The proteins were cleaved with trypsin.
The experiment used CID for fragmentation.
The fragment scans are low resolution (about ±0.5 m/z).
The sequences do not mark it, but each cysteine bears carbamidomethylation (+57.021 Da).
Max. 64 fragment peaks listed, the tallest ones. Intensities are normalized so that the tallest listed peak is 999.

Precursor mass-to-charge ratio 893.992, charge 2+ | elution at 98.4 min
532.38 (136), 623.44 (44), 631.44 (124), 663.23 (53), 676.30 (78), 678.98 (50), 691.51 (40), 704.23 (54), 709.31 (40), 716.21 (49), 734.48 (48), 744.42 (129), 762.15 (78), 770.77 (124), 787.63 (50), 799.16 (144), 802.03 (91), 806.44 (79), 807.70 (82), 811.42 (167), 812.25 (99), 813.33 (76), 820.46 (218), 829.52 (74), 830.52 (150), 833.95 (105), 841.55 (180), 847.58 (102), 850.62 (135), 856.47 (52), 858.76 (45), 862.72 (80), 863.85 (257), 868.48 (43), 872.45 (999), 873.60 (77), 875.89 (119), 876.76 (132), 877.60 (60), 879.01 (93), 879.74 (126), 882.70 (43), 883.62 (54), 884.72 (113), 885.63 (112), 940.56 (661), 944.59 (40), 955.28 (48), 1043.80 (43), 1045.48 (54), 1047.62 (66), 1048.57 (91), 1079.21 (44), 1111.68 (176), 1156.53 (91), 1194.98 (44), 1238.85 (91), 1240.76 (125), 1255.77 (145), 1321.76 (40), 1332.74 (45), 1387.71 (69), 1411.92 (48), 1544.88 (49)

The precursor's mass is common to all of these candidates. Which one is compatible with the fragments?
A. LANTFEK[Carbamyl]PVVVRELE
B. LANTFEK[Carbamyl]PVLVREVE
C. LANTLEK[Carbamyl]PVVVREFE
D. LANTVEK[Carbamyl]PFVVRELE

Final answer: B, LANTFEK[Carbamyl]PVLVREVE. b and y ions with a match: 11 for A, 17 for B, 7 for C and 6 for D.

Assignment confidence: fairly confident
Fragment annotation: 532.38 -> y4, 631.44 -> y5, 676.30 -> b6, 744.42 -> y6, 802.03 -> y13++, 829.52 -> b7-H2O, 830.52 -> b7-NH3, 847.58 -> b7, 940.56 -> y8, 944.59 -> b8, 1111.68 -> y9, 1240.76 -> y10, 1255.77 -> b11, 1387.71 -> y11, 1411.92 -> b12